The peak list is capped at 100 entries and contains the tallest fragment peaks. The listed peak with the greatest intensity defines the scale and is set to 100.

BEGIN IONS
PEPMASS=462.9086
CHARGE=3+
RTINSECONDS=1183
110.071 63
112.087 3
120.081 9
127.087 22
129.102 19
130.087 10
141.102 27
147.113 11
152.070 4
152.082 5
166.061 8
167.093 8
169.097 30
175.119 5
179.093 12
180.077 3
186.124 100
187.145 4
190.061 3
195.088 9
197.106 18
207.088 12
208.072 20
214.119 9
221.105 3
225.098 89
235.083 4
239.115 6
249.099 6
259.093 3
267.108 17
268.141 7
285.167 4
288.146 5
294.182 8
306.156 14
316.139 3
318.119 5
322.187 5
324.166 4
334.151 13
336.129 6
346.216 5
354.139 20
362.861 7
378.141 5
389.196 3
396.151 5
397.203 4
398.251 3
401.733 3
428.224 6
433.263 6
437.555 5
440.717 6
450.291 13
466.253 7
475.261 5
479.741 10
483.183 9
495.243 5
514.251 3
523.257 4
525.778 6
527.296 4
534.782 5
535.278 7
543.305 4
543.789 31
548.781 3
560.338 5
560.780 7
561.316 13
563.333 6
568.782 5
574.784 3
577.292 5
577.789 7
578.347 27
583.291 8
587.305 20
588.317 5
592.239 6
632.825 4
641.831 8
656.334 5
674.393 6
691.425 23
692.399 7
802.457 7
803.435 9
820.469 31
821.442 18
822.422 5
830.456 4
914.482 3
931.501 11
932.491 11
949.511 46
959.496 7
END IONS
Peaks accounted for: y(1) at 147.113, y(2) at 294.182, y(4) at 578.347, y(5) at 691.425, y(5)²⁺ at 346.216, y(6) at 820.469, y(7) at 949.511, y(7)²⁺ at 475.261, y(8)²⁺ at 543.789, y(8)³⁺ at 362.861, y(9)²⁺ at 587.305, b(2) at 214.119, y(1)-H2O at 129.102, y(1)-NH3 at 130.087, y(4)-NH3 at 561.316, y(5)-NH3 at 674.393, y(6)-H2O at 802.457, y(6)-NH3 at 803.435, y(6)-H2O²⁺ at 401.733, y(7)-H2O at 931.501, y(7)-NH3 at 932.491, y(7)-H2O²⁺ at 466.253, y(8)-H2O²⁺ at 534.782, y(8)-NH3²⁺ at 535.278, a(2) at 186.124, internal SH-H2O at 207.088, internal SH at 225.098, internal HE-CO at 239.115, internal HE-H2O at 249.099, internal EE at 259.093, internal HE at 267.108, internal QR at 285.167, internal VSH-H2O at 306.156, internal VSH at 324.166, internal SHE-H2O at 336.129, internal SHE at 354.139, internal HEE-H2O at 378.141, internal HEE at 396.151, internal LQR at 398.251, internal SHEE at 483.183, internal ELQR at 527.296, imm. H at 110.071, imm. R-NH3 at 112.087, imm. F at 120.081
Proposed peptide: NVSHEELQRFK (0.99)
PTMs: none; Molecular formula: C60H95N19O19; Theoretical neutral mass: 1385.7052 Da; Error: -0.9 ppm; Matched intensity: 63%; Backbone bonds with an ion: 8 of 10; Measured neutral mass: 1385.704 Da

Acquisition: The sample: run type: standard. These are HCD spectra. Origin: chemical peptide synthesis.